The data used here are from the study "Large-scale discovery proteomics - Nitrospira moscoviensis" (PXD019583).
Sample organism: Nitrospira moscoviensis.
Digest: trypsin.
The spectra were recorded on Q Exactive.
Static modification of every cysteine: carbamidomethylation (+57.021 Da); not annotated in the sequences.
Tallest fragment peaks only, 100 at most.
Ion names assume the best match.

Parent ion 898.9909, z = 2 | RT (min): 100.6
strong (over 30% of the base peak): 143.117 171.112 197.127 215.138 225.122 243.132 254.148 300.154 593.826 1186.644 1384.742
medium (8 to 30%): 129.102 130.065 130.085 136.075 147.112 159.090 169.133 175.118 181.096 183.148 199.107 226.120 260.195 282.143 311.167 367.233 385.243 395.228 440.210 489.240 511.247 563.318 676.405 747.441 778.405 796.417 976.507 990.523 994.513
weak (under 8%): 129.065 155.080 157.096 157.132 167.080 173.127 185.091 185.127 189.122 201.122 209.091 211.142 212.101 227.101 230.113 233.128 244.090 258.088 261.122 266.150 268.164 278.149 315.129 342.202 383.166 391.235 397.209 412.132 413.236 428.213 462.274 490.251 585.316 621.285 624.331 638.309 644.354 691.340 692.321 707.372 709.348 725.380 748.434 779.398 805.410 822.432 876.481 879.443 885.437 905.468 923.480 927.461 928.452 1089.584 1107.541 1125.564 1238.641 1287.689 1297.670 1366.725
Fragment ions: 147.112 = y1+, 260.195 = y2+, 391.235 = y3+, 462.274 = y4+, 563.318 = y5+, 676.405 = y6+, 747.441 = y7+, 876.481 = y8+, 990.523 = y9+, 1089.584 = y10+, 1186.644 = y11+, 593.826 = y11++, 1287.689 = y12+, 644.354 = y12++, 1384.742 = y13+, 243.132 = b2+, 300.154 = b3+, 413.236 = b4+, 129.102 = y1-H2O+, 130.085 = y1-NH3+, 585.316 = y11-NH3++, 1366.725 = y13-H2O+, 225.122 = b2-H2O+, 282.143 = b3-H2O+, 395.228 = b4-H2O+, 215.138 = a2+, 385.243 = a4+, 143.117 = int. LG-CO, 157.132 = int. AL-CO, 169.133 = int. PV-CO, 171.112 = int. LG, 181.096 = int. PT-H2O, 183.148 = int. IP-CO, 185.127 = int. AL, 197.127 = int. PV, 199.107 = int. PT, 211.142 = int. IP, 244.090 = int. NE, 268.164 = int. GIP, 311.167 = int. PVN, 315.129 = int. NEA, 428.213 = int. NEAL, 440.210 = int. PVNE, 511.247 = int. PVNEA, 624.331 = int. PVNEAL, 638.309 = int. PTPVNE
Proposed peptides:
1. ELGIPTPVNEALTAMIK [99%]
Modified residues: none | Chemical formula: C80H137N19O25S | Calculated monoisotopic mass: 1795.9754 Da | Intensity explained: 69% | Backbone bonds with an ion: 15 of 16 | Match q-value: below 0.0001 | Taxon: Nitrospira moscoviensis | Neutral mass: 1795.967 Da | Order not fixed by the main ion series: E1-L2